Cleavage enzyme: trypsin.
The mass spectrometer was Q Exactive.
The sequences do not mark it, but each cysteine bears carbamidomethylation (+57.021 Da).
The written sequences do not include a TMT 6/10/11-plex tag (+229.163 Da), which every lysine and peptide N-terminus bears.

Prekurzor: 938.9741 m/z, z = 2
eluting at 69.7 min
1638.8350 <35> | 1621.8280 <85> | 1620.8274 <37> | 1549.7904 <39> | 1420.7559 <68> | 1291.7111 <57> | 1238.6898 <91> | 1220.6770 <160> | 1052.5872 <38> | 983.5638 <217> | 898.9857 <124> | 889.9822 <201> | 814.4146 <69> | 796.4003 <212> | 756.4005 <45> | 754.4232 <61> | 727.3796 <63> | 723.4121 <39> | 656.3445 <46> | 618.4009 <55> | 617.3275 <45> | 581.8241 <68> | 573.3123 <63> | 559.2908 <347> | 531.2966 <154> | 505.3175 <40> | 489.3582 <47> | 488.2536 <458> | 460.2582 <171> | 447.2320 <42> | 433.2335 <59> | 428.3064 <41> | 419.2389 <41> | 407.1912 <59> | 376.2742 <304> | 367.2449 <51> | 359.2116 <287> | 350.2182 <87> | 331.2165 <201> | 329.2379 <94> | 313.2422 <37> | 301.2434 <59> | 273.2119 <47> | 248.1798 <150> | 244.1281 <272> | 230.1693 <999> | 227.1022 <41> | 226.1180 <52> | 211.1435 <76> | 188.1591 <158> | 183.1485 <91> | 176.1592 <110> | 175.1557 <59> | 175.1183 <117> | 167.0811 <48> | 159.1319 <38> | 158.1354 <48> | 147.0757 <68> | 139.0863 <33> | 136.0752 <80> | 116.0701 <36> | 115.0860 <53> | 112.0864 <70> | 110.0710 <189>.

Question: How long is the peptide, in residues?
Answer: It contains 14 residues.

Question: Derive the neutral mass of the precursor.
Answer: The calculation (m/z − 1.00728) × 2 returns 1875.934 Da.

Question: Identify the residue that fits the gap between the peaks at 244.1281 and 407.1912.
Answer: The two peaks differ by 163.0631; this matches tyrosine (Y), residue mass 163.0633.

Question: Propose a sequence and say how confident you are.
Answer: EEAPAS(+79.97)PLRPLYPQ [0.99]

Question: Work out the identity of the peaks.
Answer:
112.0864: immonium R-NH3
136.0752: immonium Y
147.0757: y1
183.1485: internal PL-CO
211.1435: internal PL
226.1180: y2-H2O
227.1022: y2-NH3
230.1693: cleaved tag
244.1281: y2
331.2165: a1
359.2116: b1
367.2449: internal PLR
407.1912: y3
460.2582: a2
488.2536: b2
531.2966: a3
559.2908: b3
581.8241: b9-H3PO4++
617.3275: y5
656.3445: b4
727.3796: b5
756.4005: y6-NH3
796.4003: b6-H3PO4
889.9822: p-H3PO4++
983.5638: y8
1052.5872: y9-H3PO4
1220.6770: y11-H3PO4
1291.7111: y12-H3PO4
1420.7559: y13-H3PO4

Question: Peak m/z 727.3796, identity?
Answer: At m/z 727.3796 the ion is b5, which denotes the first 5 residues (EEAPA), charge 1+.

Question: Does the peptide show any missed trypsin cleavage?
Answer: Missed sites: 0.

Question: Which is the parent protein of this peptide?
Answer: Forkhead box protein K1 (FOXK1, P85037), residues 208 to 221.

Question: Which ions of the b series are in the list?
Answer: b1, b2, b3, b4 and b5.